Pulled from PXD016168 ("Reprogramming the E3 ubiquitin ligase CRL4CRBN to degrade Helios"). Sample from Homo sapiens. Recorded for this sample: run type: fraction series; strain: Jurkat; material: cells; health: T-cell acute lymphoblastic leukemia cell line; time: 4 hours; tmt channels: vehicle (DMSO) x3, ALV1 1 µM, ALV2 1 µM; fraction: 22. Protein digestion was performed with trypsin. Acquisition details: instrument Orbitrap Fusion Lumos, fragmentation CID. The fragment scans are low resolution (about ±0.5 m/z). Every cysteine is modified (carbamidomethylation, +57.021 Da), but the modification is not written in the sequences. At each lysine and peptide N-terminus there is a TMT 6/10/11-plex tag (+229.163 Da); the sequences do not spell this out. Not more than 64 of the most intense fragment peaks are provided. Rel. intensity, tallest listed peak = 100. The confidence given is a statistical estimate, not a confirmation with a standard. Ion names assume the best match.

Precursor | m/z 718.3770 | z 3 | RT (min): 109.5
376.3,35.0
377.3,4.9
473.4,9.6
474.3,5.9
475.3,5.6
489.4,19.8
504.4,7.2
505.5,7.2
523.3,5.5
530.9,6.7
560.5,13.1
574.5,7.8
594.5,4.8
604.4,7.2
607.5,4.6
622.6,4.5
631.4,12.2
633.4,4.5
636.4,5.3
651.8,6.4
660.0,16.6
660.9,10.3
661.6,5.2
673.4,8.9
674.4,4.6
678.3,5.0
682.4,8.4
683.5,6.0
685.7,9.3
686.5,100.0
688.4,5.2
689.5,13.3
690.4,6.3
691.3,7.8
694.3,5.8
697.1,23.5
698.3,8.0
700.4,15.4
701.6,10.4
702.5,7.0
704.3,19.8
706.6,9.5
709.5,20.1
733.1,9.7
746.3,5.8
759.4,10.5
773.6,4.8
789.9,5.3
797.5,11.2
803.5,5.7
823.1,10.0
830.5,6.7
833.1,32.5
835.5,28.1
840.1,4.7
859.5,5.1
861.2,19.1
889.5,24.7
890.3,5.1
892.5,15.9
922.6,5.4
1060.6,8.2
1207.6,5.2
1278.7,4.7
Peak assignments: y1 at 376.3; b13^2 at 833.1; b5 at 835.5; b14^2 at 889.5; y2 at 489.4; b4-18 at 704.3; y10^2 at 660.0; b6 at 892.5; y4 at 689.5; y3 at 560.5; y9^2 at 631.4; b12^2 at 797.5; b11^2 at 733.1; b8 at 1060.6; b9^2 at 604.4; b8^2 at 530.9; y4 iso1 at 690.4; b9 at 1207.6; y1 iso1 at 377.3
Hits:
1. GCQFLGPAM(ox)QEEALK, probability 99%
Modified residues: oxidation on M9; Elemental formula: C88[13C]8H155N21[15N]2O28S2; Share of listed intensity explained: 40%; Cleavages seen: 8 of 14; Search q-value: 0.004; Precursor neutral mass: 2152.109 Da